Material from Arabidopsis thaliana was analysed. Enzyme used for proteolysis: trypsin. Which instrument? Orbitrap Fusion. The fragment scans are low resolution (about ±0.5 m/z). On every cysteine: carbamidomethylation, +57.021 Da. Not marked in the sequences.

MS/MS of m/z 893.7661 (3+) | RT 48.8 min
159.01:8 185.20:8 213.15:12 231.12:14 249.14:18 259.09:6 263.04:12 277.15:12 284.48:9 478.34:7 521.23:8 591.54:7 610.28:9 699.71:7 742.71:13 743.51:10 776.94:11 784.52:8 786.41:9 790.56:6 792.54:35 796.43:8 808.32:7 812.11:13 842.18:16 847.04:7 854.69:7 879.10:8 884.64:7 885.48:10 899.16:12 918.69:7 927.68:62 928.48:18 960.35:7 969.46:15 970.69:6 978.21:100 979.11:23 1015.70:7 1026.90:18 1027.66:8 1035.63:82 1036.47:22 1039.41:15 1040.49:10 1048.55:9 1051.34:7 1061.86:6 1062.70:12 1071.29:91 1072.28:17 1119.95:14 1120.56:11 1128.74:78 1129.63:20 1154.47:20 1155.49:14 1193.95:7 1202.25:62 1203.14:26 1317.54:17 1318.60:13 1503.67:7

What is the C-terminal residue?
R (arginine).

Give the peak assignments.
478.34 → y(7)(2+)
699.71 → y(11)(2+)
742.71 → y(12)(2+) +S
792.54 → y(13)(2+) +V
842.18 → y(14)(2+) +V
899.16 → y(15)(2+) +N
927.68 → y(16)(2+) +G
978.21 → y(17)(2+) +T
1035.63 → y(18)(2+) +D
1071.29 → y(19)(2+) +A
1128.74 → y(20)(2+) +D
1202.25 → y(21)(2+) +F
277.15 → b(2) +EF
610.28 → b(5) +FDA
790.56 → y(6)-H2O
918.69 → y(16)-H2O(2+)
259.09 → b(2)-H2O
521.23 → b(4)-H2O
249.14 → a(2)

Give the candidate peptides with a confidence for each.
EFFDADTGNVVSTEVIFHENPRR
Reliability: 99%